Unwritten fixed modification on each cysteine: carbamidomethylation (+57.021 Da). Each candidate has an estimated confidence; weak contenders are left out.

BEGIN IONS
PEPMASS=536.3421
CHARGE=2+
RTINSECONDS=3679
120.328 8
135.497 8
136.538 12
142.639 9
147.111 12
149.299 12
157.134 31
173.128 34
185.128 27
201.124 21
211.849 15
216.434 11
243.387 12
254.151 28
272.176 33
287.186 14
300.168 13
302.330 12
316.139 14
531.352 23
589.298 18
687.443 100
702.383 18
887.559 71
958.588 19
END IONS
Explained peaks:
147.111: y1
531.352: y5
687.443: y7
887.559: y9
958.588: y10
185.128: b2
254.151: b3-18
157.134: a2
173.128: internal SI-28
201.124: internal SI
Proposed peptide: LASIGVGTLIK
How sure: 99%
Not ruled out: nothing close
Modifications: none; Formula: C49H90N12O14; Bond coverage: 5 of 10; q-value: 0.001; From protein: AAA domain (Dynein-like subfamily) (FEAC_06370, A0A0D8FW56); Residues: 269-279; Species: Ferrimicrobium acidiphilum; Order not shown by the fragments: S3-I4, G5-V6, G7-I10

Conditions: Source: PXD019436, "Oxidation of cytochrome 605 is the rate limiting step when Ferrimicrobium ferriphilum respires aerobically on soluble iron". Species sampled: Ferrimicrobium acidiphilum DSM 19497. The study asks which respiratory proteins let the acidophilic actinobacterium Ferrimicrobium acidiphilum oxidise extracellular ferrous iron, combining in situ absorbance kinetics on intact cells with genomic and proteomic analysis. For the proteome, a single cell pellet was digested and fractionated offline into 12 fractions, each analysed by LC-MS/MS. Sample conditions: strain: DSM 19497; material: cells. The protease used was trypsin. Mass spectrometer Orbitrap Fusion, fragmentation HCD.